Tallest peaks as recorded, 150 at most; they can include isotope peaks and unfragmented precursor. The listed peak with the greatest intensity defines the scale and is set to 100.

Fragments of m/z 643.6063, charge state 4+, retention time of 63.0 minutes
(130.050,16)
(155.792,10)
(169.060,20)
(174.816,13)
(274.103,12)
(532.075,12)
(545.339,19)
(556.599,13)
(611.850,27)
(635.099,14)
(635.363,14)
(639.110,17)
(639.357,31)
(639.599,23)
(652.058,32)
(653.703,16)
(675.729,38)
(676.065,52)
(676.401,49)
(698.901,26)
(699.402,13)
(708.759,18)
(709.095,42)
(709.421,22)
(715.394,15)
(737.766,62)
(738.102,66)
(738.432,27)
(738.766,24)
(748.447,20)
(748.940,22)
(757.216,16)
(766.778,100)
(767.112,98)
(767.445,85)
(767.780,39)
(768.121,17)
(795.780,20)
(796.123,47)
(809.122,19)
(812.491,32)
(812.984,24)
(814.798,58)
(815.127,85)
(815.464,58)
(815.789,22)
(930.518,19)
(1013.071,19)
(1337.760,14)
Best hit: [Acetyl]-SGSSSVAAMKKVVQQLRLEAGLNR [probable, 90%]
Elemental formula: C108H191N35O35S
Theoretical neutral mass: 2570.3963 Da
Error: -0.1 ppm
Intensity explained: 73%
Taxon: Homo sapiens
Residues the ladder does not order: A8-K10, V13-R24
What each peak is: 130.05 = b1 | 169.06 = b2-H2O | 274.10 = b3 | 639.11 = parent-H2O^4 | 639.36 = parent-NH3^4 | 652.06 = y17^3 | 675.73 = y18^3 | 676.07 = y18^3 M+1 | 676.40 = y18^3 M+2 | 698.90 = y12^2 | 699.40 = y12^2 M+1 | 708.76 = y19^3 | 709.10 = y19^3 M+1 | 737.77 = y20^3 | 738.10 = y20^3 M+1 | 738.43 = y20^3 M+2 | 738.77 = y20^3 M+3 | 748.45 = y13^2 | 766.78 = y21^3 | 767.11 = y21^3 M+1 | 767.45 = y21^3 M+2 | 767.78 = y21^3 M+3 | 795.78 = y22^3 | 812.49 = y14^2 | 814.80 = y23^3 | 815.13 = y23^3 M+1 | 815.46 = y23^3 M+2

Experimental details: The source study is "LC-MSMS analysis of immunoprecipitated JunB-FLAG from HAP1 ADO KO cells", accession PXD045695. Origin (species): Homo sapiens. Conditions of this sample: strain: HAP1; material: cells; genotype: ADO knockout, transfected with JUNB-FLAG plasmid; health: chronic myelogenous leukemia derived cell line; treatment: non-targeting control siRNA; dose: 25 nM siRNA; medium: IMDM; extract: JUNB-FLAG immunoprecipitation (Flag-Trap), Arg-C digest. The spectra come from Orbitrap Eclipse, and fragmentation was by HCD.